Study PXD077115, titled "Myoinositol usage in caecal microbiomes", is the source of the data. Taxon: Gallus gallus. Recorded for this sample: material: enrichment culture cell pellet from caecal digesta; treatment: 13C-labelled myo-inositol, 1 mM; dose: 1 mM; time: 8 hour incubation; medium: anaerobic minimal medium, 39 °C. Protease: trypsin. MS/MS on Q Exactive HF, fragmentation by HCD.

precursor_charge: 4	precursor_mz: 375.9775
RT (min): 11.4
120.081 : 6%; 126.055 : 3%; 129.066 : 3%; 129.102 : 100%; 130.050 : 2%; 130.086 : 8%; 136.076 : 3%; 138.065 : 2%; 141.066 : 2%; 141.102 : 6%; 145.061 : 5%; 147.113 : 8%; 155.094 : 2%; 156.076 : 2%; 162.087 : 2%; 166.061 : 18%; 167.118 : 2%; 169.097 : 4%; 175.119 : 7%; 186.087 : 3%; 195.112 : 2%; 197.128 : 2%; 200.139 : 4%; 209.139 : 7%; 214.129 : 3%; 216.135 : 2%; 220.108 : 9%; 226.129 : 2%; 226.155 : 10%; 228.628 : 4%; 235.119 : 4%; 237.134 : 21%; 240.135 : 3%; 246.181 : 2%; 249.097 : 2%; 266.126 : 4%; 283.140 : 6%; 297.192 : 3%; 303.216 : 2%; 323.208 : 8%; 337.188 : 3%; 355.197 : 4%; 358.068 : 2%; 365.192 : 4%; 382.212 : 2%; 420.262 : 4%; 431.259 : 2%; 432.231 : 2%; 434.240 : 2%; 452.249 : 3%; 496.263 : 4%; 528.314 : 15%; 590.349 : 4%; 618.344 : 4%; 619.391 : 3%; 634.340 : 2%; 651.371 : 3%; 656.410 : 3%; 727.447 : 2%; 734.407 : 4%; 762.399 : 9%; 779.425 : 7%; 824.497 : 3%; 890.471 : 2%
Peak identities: 147.113 = y1 +K; 246.181 = y2 +V; 431.259 = y4 +GQ; 216.135 = y4^2; 528.314 = y5 +P; 656.410 = y6 +K; 727.447 = y7 +A; 824.497 = y8 +P; 130.050 = b1 +(ac)-S; 355.197 = b3 +KP; 452.249 = b4 +P; 129.102 = y1-H2O; 130.086 = y1-NH3; 240.135 = b2-H2O; 337.188 = b3-H2O; 169.097 = b3-H2O^2; 434.240 = b4-H2O
Top hit: (ac)-SKPPPKPAKPGQVK
Probability: 99%
Modifications: acetylation on the N-terminus | Formula: C69H117N19O18 | Precursor mass error: -1.0 ppm | Order not shown by the fragments: K2-P3, P5-K6, G11-Q12